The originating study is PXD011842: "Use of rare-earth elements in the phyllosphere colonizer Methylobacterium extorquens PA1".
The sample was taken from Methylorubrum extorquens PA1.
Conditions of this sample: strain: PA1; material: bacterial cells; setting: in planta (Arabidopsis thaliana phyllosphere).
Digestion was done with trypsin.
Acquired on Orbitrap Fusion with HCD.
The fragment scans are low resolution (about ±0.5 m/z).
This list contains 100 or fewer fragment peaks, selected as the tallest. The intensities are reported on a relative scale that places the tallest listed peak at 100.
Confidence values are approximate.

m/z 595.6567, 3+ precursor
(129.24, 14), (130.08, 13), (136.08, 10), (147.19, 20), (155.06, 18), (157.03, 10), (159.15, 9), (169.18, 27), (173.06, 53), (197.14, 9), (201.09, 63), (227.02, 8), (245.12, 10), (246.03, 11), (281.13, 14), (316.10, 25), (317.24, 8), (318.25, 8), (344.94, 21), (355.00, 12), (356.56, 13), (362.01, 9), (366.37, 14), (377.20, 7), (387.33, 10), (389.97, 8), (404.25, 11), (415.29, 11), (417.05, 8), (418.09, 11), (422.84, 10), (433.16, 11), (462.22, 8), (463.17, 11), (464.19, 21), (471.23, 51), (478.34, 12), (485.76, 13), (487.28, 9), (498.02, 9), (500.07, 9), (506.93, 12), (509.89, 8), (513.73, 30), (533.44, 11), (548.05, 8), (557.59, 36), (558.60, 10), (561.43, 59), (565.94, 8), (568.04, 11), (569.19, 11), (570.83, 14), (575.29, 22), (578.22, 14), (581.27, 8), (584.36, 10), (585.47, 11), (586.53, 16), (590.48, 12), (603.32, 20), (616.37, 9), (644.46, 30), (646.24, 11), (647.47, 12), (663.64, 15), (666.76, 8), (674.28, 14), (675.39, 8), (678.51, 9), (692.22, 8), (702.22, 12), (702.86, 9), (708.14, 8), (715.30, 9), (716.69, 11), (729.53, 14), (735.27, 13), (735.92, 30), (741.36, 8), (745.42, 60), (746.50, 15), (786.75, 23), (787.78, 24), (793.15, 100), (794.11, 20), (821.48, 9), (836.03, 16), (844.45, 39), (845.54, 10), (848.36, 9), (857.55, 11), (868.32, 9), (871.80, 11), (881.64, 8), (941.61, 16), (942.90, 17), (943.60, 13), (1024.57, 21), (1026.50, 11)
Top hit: AEDGSRVEPVALPFAVK
Match probability: 99%
Modifications: none
Chemical formula: C80H129N21O25
Precursor mass error: +0.8 ppm
Matched intensity: 38%
Cleavages seen: 13 of 16
Residues whose order the peaks leave open: G4-S5, P9-V10, F14-A15
Identified fragments: 147.19 is y1+, 246.03 is y2+, 464.19 is y4+, 561.43 is y5+, 674.28 is y6+, 745.42 is y7+, 941.61 is y9+, 585.47 is y11++, 663.64 is y12++, 793.15 is y15++, 857.55 is y16++, 201.09 is b2+, 316.10 is b3+, 616.37 is b6+, 715.30 is b7+, 173.06 is a2+, 422.84 is b8++ or y8++, 471.23 is b9++ or y9++, 844.45 is y8+ or b8+, 675.39 is y6+ 13C, 746.50 is y7+ 13C